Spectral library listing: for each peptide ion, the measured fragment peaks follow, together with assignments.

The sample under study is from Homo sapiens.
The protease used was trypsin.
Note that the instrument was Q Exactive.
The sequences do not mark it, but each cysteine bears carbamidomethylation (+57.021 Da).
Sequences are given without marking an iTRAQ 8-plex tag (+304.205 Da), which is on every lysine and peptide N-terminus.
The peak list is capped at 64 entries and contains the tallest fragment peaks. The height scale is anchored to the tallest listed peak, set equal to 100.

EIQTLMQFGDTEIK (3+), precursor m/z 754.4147
101.071 <19> imm. Q
102.055 <14> imm. E
104.053 <26> imm. M
110.072 <42>
129.103 <9>
130.065 <12>
136.076 <70>
139.087 <14>
141.093 <21>
141.102 <10>
143.100 <27>
145.100 <28>
145.110 <15>
147.109 <28>
149.117 <11>
157.098 <9>
159.092 <22>
159.104 <8>
160.086 <8>
161.110 <10>
162.094 <12>
163.098 <15>
163.111 <11>
175.119 <14>
183.150 <10>
188.111 <8>
199.072 <8>
201.183 <71>
203.184 <32>
205.190 <20>
212.103 <9>
213.087 <8>
215.139 <8>
217.082 <8>
219.193 <48>
221.194 <25>
223.201 <11>
260.106 <11>
276.166 <26>
305.209 <30>
379.720 <21>
388.724 <9>
418.294 <54>
434.252 <40> b1
436.265 <10>
451.315 <100> y1
452.325 <13>
517.362 <18>
547.337 <22> b2
548.375 <11>
564.400 <34> y2
623.364 <17>
645.421 <9>
675.396 <26> b3
733.443 <8>
751.882 <11>
758.431 <30> b4-H2O
760.450 <21>
776.443 <25> b4
871.517 <9> b5-H2O
889.528 <24> b5
980.530 <20>
1020.575 <12> b6
1148.622 <8> b7
Confidence in the match: 99%